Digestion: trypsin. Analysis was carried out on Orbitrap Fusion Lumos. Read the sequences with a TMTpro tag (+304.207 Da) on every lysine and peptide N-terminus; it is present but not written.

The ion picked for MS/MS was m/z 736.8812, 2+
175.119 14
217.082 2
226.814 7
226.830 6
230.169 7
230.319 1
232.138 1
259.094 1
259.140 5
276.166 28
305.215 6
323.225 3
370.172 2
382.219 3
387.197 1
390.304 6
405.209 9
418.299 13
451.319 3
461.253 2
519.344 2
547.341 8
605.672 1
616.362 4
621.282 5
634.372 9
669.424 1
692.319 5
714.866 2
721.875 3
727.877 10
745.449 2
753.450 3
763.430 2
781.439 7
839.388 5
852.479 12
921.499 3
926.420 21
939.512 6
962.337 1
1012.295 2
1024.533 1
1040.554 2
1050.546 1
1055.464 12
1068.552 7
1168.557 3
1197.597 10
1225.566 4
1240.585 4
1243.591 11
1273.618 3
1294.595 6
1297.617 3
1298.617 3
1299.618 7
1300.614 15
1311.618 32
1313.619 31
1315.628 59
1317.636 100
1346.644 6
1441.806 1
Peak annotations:
175.119	y1 +R
276.166	y2 +T
405.209	y3 +E
621.282	y5 +SE
692.319	y6 +A
839.388	y7 +F
926.420	y8 +S
1055.464	y9 +E
418.299	b1 +L
547.341	b2 +E
634.372	b3 +S
781.439	b4 +F
852.479	b5 +A
939.512	b6 +S
1068.552	b7 +E
1197.597	b8 +E
259.140	y2-NH3
387.197	y3-H2O
616.362	b3-H2O
763.430	b4-H2O
921.499	b6-H2O
1050.546	b7-H2O
390.304	a1
519.344	a2
753.450	a4
1040.554	a7
727.877	prec-H2O++
305.215	cleaved tag
Assignment: LESFASEETR (0.99)
Calculated monoisotopic mass: 1471.7479 Da; Precursor error: -0.1 ppm; Bonds covered: 9 of 9; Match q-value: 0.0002; Order not shown by the fragments: none